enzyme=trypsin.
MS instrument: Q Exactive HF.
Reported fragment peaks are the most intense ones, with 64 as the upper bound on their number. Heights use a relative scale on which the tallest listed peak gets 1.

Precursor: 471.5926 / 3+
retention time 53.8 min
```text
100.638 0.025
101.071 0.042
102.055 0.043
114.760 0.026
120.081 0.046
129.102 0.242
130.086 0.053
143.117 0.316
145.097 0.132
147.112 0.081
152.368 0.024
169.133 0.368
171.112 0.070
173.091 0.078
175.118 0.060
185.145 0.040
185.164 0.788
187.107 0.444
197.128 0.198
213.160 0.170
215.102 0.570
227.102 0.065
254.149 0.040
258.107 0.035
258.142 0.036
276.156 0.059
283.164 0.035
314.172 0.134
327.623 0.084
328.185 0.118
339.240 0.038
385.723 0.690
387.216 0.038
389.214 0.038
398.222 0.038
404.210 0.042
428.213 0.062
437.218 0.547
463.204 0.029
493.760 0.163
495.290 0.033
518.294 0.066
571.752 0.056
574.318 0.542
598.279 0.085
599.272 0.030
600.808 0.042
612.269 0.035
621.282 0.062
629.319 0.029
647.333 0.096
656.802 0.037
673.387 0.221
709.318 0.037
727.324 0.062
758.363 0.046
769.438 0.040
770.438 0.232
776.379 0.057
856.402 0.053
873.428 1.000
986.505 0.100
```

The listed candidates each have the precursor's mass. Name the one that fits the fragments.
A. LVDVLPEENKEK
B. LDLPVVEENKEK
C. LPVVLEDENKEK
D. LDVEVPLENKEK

Pick A, LVDVLPEENKEK.

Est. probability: 0.99
Annotation:
- 147.112: y1
- 276.156: y2
- 518.294: y4
- 647.333: y5
- 776.379: y6
- 873.428: y7
- 437.218: y7++
- 986.505: y8
- 493.760: y8++
- 600.808: y10++
- 213.160: b2
- 328.185: b3
- 129.102: y1-H2O
- 130.086: y1-NH3
- 258.142: y2-H2O
- 629.319: y5-H2O
- 758.363: y6-H2O
- 856.402: y7-NH3
- 428.213: y7-H2O++
- 185.164: a2
- 314.172: internal VDV
- 598.279: internal PEENK
- 727.324: internal PEENKE
- 102.055: Imm-E
Probably mixed in: GIPVGIQEK (2+), giving b2 171.112, y3 404.210, y5 574.318, y6 673.387, y7 770.438